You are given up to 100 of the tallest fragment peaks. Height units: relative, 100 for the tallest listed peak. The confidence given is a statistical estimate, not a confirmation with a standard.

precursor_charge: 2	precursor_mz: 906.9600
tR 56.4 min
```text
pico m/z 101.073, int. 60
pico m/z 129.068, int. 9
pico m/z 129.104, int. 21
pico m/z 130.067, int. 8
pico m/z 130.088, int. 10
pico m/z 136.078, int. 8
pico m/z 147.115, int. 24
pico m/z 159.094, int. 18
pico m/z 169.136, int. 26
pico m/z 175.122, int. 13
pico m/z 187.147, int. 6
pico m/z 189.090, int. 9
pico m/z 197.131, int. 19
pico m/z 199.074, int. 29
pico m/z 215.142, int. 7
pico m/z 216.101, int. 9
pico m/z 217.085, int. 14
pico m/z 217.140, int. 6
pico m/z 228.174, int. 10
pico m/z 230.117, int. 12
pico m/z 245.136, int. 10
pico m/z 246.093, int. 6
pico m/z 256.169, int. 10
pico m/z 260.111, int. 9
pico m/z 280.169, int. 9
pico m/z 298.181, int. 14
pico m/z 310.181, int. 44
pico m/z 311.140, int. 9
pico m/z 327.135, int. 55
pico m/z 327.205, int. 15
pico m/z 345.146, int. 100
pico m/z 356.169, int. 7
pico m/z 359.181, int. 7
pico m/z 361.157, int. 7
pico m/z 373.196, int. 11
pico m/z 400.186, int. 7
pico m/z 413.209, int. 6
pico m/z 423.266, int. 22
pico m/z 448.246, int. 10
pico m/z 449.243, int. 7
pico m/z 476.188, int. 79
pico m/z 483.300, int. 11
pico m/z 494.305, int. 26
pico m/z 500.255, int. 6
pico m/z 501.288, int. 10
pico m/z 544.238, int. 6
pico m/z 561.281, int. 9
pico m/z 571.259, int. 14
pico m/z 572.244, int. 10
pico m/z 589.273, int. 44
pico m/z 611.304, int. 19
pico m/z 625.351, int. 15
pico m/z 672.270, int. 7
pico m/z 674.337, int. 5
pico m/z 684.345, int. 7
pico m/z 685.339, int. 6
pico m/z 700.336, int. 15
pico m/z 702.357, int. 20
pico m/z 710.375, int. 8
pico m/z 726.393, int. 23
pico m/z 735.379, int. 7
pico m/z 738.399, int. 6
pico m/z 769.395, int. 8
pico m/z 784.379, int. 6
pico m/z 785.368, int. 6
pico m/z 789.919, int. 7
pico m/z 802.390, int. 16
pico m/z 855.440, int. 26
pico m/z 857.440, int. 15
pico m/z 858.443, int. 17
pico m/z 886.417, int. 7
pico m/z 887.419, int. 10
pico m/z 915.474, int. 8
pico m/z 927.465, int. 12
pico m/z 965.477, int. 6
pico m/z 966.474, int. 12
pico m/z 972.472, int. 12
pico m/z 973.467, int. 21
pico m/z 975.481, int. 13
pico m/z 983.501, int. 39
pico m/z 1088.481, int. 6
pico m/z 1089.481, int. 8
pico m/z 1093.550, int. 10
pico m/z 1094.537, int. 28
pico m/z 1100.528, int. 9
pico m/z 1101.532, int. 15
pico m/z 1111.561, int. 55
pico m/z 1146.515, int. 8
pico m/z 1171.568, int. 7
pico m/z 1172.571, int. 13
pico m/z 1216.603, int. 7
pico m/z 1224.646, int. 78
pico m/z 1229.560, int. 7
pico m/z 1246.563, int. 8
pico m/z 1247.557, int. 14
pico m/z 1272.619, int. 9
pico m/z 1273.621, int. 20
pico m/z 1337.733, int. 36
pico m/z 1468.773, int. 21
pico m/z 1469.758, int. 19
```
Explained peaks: 147.12 [y1]; 310.18 [y2]; 423.27 [y3]; 494.31 [y4]; 625.35 [y5]; 726.39 [y6]; 855.44 [y7]; 983.50 [y8]; 1111.56 [y9]; 1224.65 [y10]; 1337.73 [y11]; 1468.77 [y12]; 217.09 [b2]; 345.15 [b3]; 476.19 [b4]; 589.27 [b5]; 702.36 [b6]; 129.10 [y1-H2O]; 130.09 [y1-NH3]; 966.47 [y8-NH3]; 1093.55 [y9-H2O]; 1094.54 [y9-NH3]; 789.92 [y13-H2O^2]; 199.07 [b2-H2O]; 327.14 [b3-H2O]; 571.26 [b5-H2O]; 572.24 [b5-NH3]; 684.35 [b6-H2O]; 685.34 [b6-NH3]; 189.09 [a2]; 561.28 [a5]; 217.14 [internal ML-CO]; 230.12 [internal TQ]; 245.14 [internal ML]; 260.11 [internal QM]; 361.16 [internal TQM]; 373.20 [internal QML]; 483.30 [internal LLQQ]; 101.07 [immonium Q]; 136.08 [immonium Y]
Sequences that fit:
#1 DTQMLLQQETMALYK | 99%
Monoisotopic mass: 1811.8798 Da | Precursor mass error: +14.2 ppm

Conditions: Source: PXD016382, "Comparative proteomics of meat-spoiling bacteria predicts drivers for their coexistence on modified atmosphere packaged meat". The sample: material: bacterial cells; medium: meat simulation medium; time: exponential growth phase. Enzyme used for proteolysis: trypsin. Fragmentation: HCD; instrument: Q Exactive HF-X.